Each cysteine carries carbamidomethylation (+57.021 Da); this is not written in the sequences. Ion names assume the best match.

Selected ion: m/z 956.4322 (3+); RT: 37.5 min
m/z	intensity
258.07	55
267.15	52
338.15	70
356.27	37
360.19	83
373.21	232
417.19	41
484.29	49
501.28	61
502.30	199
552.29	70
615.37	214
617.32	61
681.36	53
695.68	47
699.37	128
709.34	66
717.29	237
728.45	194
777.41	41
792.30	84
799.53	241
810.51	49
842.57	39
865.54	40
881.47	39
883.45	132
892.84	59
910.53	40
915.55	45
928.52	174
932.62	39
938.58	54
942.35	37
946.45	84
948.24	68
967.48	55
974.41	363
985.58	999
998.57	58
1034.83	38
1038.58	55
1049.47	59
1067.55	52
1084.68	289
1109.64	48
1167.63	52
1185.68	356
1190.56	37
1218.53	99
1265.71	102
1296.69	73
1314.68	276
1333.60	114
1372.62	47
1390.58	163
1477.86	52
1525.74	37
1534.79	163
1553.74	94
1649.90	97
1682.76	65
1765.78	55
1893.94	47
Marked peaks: 267.15 is b2, 338.15 is b3, 356.27 is y3-NH3, 373.21 is y3, 501.28 is b4, 502.30 is y4, 615.37 is y5, 695.68 is b12²⁺, 699.37 is b6-H2O, 717.29 is b6, 728.45 is y6, 777.41 is b13²⁺, 799.53 is y7, 883.45 is b15-H2O²⁺, 892.84 is b15²⁺, 910.53 is y8-H2O, 928.52 is y8, 938.58 is y17-H2O²⁺, 946.45 is a8, 967.48 is y9-H2O, 974.41 is b8, 985.58 is y9, 1034.83 is b18²⁺, 1084.68 is y10, 1167.63 is y11-H2O, 1185.68 is y11, 1190.56 is a10, 1218.53 is b10, 1265.71 is y22²⁺, 1314.68 is y12, 1333.60 is b11, 1372.62 is b12-H2O, 1390.58 is b12, 1477.86 is y13, 1534.79 is y14, 1553.74 is b13, 1649.90 is y15, 1682.76 is b14, 1765.78 is b15-H2O, 1893.94 is y17
Peptide call: EHAYTDPCPFDGYETVGEALLEPTR
Confidence: secure, 98%
Monoisotopic mass: 2866.2756 Da
Backbone bonds with an ion: 18 of 24
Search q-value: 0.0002
Precursor neutral mass: 2866.275 Da

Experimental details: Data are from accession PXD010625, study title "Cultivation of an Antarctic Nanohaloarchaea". Conditions of this sample: run type: fraction series; organism: Candidatus Nanohaloarchaeum antarcticus with Halorubrum lacusprofundi (enrichment co-culture); material: cells (whole cell protein extract); extract: SDS-PAGE gel slice, in-gel trypsin digest; fraction: gel slice below 52 kDa. Protease used: trypsin. Instrument for these spectra: Orbitrap Fusion Lumos. Fragment masses are of low resolution, good to about 0.5 m/z.